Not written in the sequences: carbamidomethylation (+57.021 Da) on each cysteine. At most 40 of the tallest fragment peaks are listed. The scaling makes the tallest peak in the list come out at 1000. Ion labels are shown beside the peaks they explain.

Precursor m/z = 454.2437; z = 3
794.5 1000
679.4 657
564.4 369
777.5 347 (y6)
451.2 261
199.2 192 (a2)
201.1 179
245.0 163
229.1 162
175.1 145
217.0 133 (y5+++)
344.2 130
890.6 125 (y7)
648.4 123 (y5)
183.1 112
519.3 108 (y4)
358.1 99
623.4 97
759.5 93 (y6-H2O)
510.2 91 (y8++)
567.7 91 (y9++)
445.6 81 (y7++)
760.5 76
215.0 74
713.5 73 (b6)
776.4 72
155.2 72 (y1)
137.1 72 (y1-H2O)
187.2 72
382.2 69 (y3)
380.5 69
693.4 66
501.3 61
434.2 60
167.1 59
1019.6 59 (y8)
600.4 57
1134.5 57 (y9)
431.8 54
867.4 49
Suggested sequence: ILDEIEEHNIK[Label:13C(6)15N(2)], 99%
Modifications: a heavy SILAC label on K11 | Molecular formula: C53[13C]6H97N13[15N]2O21 | Explained intensity: 30% | Bond coverage: 8 of 10 | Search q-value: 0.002 | Taxon: Homo sapiens | Order taken from the database: N9-I10

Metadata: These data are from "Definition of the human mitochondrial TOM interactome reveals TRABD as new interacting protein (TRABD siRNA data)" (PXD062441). Origin (species): Homo sapiens. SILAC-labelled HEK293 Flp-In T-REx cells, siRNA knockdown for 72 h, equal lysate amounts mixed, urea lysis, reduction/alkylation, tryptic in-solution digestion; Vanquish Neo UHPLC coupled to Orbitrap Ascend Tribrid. Sample conditions: strain: HEK293 Flp-In T-REx; material: whole cell lysate; medium: SILAC DMEM high glucose with 10% dialyzed FBS; time: 72 h after siRNA transfection; silac mix: TRABD siRNA versus non-targeting siRNA. Enzymatic digestion was performed using trypsin. The peptide ions were fragmented by HCD; the mass spectrometer was Orbitrap Ascend. Fragment masses are of low resolution, good to about 0.5 m/z.